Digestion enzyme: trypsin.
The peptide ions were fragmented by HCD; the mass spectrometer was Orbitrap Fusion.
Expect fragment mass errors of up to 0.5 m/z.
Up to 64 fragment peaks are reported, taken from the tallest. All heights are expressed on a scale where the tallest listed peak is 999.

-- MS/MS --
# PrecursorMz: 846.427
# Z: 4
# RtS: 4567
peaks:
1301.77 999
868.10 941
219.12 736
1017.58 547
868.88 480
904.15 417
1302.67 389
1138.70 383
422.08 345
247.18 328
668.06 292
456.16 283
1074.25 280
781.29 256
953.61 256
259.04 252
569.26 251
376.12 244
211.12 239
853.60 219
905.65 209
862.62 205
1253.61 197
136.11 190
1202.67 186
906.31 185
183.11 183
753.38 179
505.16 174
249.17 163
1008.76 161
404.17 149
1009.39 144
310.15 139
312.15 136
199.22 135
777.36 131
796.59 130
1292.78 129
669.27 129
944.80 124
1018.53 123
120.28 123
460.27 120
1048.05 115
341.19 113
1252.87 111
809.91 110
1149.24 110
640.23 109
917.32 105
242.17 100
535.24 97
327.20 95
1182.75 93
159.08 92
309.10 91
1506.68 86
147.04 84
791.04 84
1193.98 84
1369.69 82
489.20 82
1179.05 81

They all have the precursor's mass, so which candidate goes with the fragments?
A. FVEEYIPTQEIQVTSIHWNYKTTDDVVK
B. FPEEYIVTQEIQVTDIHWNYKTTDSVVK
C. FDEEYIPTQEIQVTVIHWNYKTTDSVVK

Select A (FVEEYIPTQEIQVTSIHWNYKTTDDVVK). Matches among the b and y ions: 24 for A, 14 for B and 6 for C.

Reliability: confident
Fragment annotation:
1301.77  y22++
868.10  y22+++
219.12  a2
1017.58  y17++
904.15  y15++
1138.70  y19++
247.18  b2
668.06  b5
1074.25  y18++
781.29  b6
953.61  y16++
376.12  b3
853.60  y14++
905.65  y8 or y23+++
1253.61  y21++
136.11  imm(Y)
1202.67  y20++
505.16  b4
777.36  y7
1292.78  y22-H2O++
460.27  y4
809.91  y13++
1149.24  b19-H2O++
640.23  a5
327.20  y3-H2O
1182.75  y10
159.08  imm(W)
147.04  y1